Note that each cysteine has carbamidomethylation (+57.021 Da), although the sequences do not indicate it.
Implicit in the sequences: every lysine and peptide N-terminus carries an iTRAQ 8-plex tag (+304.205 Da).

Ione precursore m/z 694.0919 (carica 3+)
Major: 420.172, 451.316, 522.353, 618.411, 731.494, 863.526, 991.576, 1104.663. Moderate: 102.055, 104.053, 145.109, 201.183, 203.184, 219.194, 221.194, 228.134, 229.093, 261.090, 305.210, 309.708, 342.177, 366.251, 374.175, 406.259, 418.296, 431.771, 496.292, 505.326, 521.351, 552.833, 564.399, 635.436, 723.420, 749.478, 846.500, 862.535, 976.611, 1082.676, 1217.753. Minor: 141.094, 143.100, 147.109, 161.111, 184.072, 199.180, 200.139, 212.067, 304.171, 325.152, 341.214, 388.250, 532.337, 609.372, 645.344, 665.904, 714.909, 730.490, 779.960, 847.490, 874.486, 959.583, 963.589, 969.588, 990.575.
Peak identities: 451.316 = y1 +K, 522.353 = y2 +A, 635.436 = y3 +I, 749.478 = y4 +N, 863.526 = y5 +N, 976.611 = y6 +I, 406.259 = b1 +T, 505.326 = b2 +V, 618.411 = b3 +L, 731.494 = b4 +I, 862.535 = b5 +M, 991.576 = b6 +E, 1104.663 = b7 +L, 1217.753 = b8 +I, 309.708 = y3-NH3++, 846.500 = y5-NH3, 959.583 = y6-NH3, 723.420 = y10-NH3++, 779.960 = y11-NH3++, 200.139 = internal IN-CO, 228.134 = internal IN, 229.093 = internal NN, 261.090 = internal ME, 342.177 = internal INN, 374.175 = internal IME, 102.055 = Imm-E, 104.053 = Imm-M, 305.210 = tag ion
Peptide: TVLIMELINNIAK - confident
Chemical formula: C80[13C]14H166N22[15N]2O25S
Precursor mass error: -2.3 ppm
Intensity explained: 70%
Bonds covered: 12 of 12
Protein's organism: Phaeodactylum tricornutum
Observed mass: 2079.254 Da
Residues whose order the peaks leave open: none

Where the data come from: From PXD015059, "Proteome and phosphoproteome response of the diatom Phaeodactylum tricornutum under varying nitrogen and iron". The analysed material came from Phaeodactylum tricornutum. Conditions of this sample: material: cells. Peptides were generated by digestion with trypsin. Recorded on LTQ Orbitrap Velos.